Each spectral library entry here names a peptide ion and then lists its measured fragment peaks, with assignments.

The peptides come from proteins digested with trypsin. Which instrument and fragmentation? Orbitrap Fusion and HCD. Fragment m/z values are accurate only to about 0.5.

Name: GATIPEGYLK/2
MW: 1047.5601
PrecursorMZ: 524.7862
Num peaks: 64
129.2 146 b_2 or y_1-H2O
130.2 44
136.1 51 immonium Y
143.1 58
147.1 96 y_1
169.2 98
173.1 40
175.2 70
184.1 93
185.1 110
187.2 278
197.2 49
199.0 52
202.2 50 a_3
211.5 38
212.2 342 b_3-H2O
213.1 61
215.2 46
225.2 65
227.2 131
230.1 380 b_3
260.1 72 y_2
271.1 54
272.1 108
284.1 138
287.3 62
288.2 98
297.2 270
298.2 71
315.2 81 a_4
325.2 74 b_4-H2O
343.3 56 b_4
350.2 43
353.9 224 y_6(2+)
395.6 43
401.4 42
408.5 44
419.2 198
420.2 102
423.2 45
428.2 61
429.1 48
446.3 48
447.2 244
448.3 80
463.3 42 y_4-NH3
480.3 200 y_4
498.4 39
502.1 43
507.0 54
515.2 43
531.3 39
532.3 192
533.3 59
560.4 126
609.4 88 y_5
619.4 39
692.5 39
706.4 999 y_6
707.4 420 y_6 iso1
801.3 45
818.4 44
819.4 102 y_7
820.5 78
Estimated confidence: 99%

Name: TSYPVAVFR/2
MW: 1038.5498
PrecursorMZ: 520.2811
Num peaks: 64
136.2 914 immonium Y
137.2 50
143.0 31
149.1 125
150.2 52
158.1 14
161.1 108 a_2
167.0 72
168.0 23
169.2 160
170.1 13
171.2 56 b_2-H2O
175.2 93 y_1
189.1 106 b_2
197.2 83
221.1 35
222.1 27
223.2 39
224.2 16
233.1 26
240.1 13
261.2 22
262.1 23
268.2 91
281.1 132
282.1 169
299.1 258
300.1 262
305.2 62 y_2-NH3
306.3 13
318.3 12
322.3 47 y_2
334.2 52 b_3-H2O
339.3 38
341.1 14
342.1 24
344.9 335 y_6(2+)
346.0 106
359.1 31
360.1 58
367.3 61
404.4 16
415.1 35
416.1 120
421.3 44 y_3
426.3 26 y_7(2+)
431.3 14 b_4-H2O
475.3 25 y_4-NH3
486.4 13
492.4 341 y_4
493.3 79 y_4 iso1
514.5 12
591.4 264 y_5
592.4 67 y_5 iso1
670.5 19
671.5 42 y_6-NH3
672.4 21 y_6-NH3 iso1
688.5 999 y_6
689.4 370 y_6 iso1
834.5 18
851.6 156 y_7
852.5 71 y_7 iso1
938.5 31 y_8
939.5 26
Estimated confidence: 99%

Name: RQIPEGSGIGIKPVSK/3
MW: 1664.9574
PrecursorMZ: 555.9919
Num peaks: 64
129.1 574 a_1 or y_1-H2O
130.1 232
136.1 321
143.1 187 b_2(2+)
147.1 259 y_1
169.2 100
175.2 88
185.8 97
197.3 79
216.1 100
227.2 87
234.2 227 y_2
248.2 79 b_4(2+)
266.1 117
284.1 208
285.2 201
313.0 144
325.3 81
364.7 85 y_7(2+)
365.4 183
370.3 210 a_3
371.3 155
375.9 112
398.3 656 b_3
399.2 202 b_3 iso1
404.7 137
410.3 108
412.4 287
422.1 90
430.3 871 y_4
431.4 212 y_4 iso1
461.2 125
468.2 87
495.4 85 b_4
512.1 84
522.1 80 y_11(2+)
523.5 120
524.4 102
540.9 152
547.7 98
558.4 208 y_5
559.5 132
590.4 156
624.3 236 b_5
681.4 255 b_6
682.4 115 b_6 iso1
717.7 86
728.6 650 y_7
729.4 254 y_7 iso1
768.4 139 b_7
797.4 173
798.5 81
825.5 999 b_8
826.5 405 b_8 iso1
827.5 115
898.6 122 y_9
899.6 89 y_9 iso1
910.5 210
911.5 223
976.5 141
995.5 205 b_10
1080.7 161
1081.7 127
1109.8 86
Estimated confidence: 99%

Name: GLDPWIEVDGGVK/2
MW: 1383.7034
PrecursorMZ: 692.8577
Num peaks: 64
125.1 281
128.2 89
129.2 169 y_1-H2O
130.1 189 y_1-NH3
143.2 742 a_2
144.2 123
147.1 369 y_1
159.1 627 immonium W
160.2 82
171.2 517 b_2
185.2 109
195.3 86
213.2 204
214.2 92
229.3 132
230.2 119
246.2 92 y_2
248.3 92
255.4 122
256.1 686
257.1 163
272.2 152
283.4 100
284.2 945
285.2 311
286.2 149
300.2 85
301.2 153
303.1 185 y_3
329.2 137
359.1 95
360.2 939 y_4
376.2 107
383.4 182
397.3 307
399.3 321
400.2 108
412.1 131
430.5 159
440.2 135
458.3 85
475.3 825 y_5
476.4 318 y_5 iso1
512.2 118
526.2 226
550.3 84 y_10(2+)
551.1 263
557.0 129
574.4 498 y_6
575.3 225 y_6 iso1
685.4 138 y_7-H2O
686.3 109
703.4 809 y_7
704.4 485 y_7 iso1
705.4 106
816.4 999 y_8
817.5 818
818.5 110
955.9 85
1002.5 362 y_9
1003.5 414
1004.5 97
1099.7 195 y_10
1100.6 246
Estimated confidence: 99%

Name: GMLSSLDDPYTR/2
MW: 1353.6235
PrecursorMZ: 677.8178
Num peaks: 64
124.1 197
141.2 32
157.2 42 y_1-H2O
173.2 20
175.1 67 y_1
185.2 28
186.3 17
188.1 172
205.0 463
206.0 27
209.1 21
226.2 35
231.2 21
233.2 24
242.2 17
254.2 42
259.1 29 y_2-NH3
261.2 24
272.1 20
276.2 54 y_2
290.3 24
308.2 36
318.1 211
319.1 24
325.3 24
344.3 17
361.3 23 a_4
362.3 18
365.3 17
370.2 30
386.2 17
387.3 17
389.2 24 b_4
412.4 22
458.3 19
476.3 16 b_5
492.4 16
501.3 17
519.3 68 y_4-NH3
520.3 21 y_4-NH3 iso1
525.4 20
536.3 999 y_4
537.3 229 y_4 iso1
587.2 20
589.0 20
651.4 143 y_5
652.4 49 y_5 iso1
700.6 17
716.4 17
766.4 92 y_6
767.4 42 y_6 iso1
879.4 92 y_7
880.4 44 y_7 iso1
903.6 24
948.3 18
949.5 20
966.5 310 y_8
967.4 156 y_8 iso1
1020.5 27
1037.5 173
1038.5 147
1039.5 17
1150.7 138
1151.6 68
Estimated confidence: 99%